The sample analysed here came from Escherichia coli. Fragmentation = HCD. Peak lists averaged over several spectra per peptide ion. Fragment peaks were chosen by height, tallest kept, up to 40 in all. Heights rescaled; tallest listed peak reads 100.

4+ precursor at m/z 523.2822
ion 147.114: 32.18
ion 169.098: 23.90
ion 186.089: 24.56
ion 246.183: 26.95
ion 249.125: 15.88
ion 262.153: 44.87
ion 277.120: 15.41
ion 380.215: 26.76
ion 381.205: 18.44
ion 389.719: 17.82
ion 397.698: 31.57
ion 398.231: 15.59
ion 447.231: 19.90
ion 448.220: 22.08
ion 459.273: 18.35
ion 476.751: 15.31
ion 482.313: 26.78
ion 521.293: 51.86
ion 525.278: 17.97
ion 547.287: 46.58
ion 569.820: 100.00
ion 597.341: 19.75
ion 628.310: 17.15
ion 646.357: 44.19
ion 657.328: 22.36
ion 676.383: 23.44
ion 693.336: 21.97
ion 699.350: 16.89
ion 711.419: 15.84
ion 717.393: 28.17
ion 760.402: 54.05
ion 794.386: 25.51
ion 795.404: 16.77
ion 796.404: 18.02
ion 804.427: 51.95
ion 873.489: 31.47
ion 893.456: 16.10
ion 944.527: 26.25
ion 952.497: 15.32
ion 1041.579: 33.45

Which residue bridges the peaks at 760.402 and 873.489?
The observed gap, 113.087, agrees with the residue mass of leucine or isoleucine (L/I), 113.084.

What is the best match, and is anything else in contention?
KKAYGQFEPPALYDHVVK
Conf.: confident, 99%

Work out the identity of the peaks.
147.114 = y1 | 246.183 = y2 | 482.313 = y4 | 597.341 = y5 | 760.402 = y6 | 873.489 = y7 | 944.527 = y8 | 1041.579 = y9 | 521.293 = y9++ | 569.820 = y10++ | 380.215 = y10+++ | 676.383 = b6 | 952.497 = b8 | 476.751 = b8++ | 525.278 = b9++ | 796.404 = b14-NH3++ | 169.098 = internal PA | 186.089 = internal GQ | 249.125 = internal FE-CO | 277.120 = internal FE | 657.328 = internal PPALYD

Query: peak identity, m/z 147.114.
That's y1 at m/z 147.114, in other words the last residue (K), charge 1+.